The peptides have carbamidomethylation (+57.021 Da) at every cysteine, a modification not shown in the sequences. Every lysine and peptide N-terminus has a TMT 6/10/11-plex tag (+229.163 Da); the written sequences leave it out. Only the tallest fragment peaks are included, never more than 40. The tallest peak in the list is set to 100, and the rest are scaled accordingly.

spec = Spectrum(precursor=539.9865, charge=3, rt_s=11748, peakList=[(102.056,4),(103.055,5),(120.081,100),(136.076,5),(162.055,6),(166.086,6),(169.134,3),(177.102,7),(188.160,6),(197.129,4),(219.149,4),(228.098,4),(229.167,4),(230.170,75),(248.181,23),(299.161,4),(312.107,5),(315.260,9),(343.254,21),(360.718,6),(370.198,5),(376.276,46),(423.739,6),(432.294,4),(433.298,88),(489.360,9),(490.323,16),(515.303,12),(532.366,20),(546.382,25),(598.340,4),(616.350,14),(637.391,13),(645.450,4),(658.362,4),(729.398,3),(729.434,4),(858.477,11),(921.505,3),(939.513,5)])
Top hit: IFFTGSGFVGK
Conf.: 99%
Modified residues: only the fixed ones
Formula: C73[13C]8H122N14[15N]2O18
Calculated mass: 1616.9332 Da
Bonds covered: 7 of 10
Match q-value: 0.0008
From protein: Aldehyde dehydrogenase (EMIHUDRAFT_349815, R1DXJ7)
Organism: Emiliania huxleyi
Observed mass: 1616.938 Da
Stretches of unproven order: T4-G7
Labelled peaks: immonium F = 120.081; whole tag = 230.170; a1 = 315.260; b1 = 343.254; y1 = 376.276; y2 = 433.298; b2 = 490.323; y3 = 532.366; b3 = 637.391; b7-H2O = 921.505; b7 = 939.513
Probable second peptide in the scan: IGDTIEIVGLK, 3+, precursor 539.34. Ions: y2 = 489.360; b3 = 515.303; y3 = 546.382; b4 = 616.350; y4 = 645.450; b5 = 729.434; b6 = 858.477

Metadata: Species: Emiliania huxleyi. Peptides were produced with trypsin as the protease. Which instrument and fragmentation? Q Exactive HF and HCD.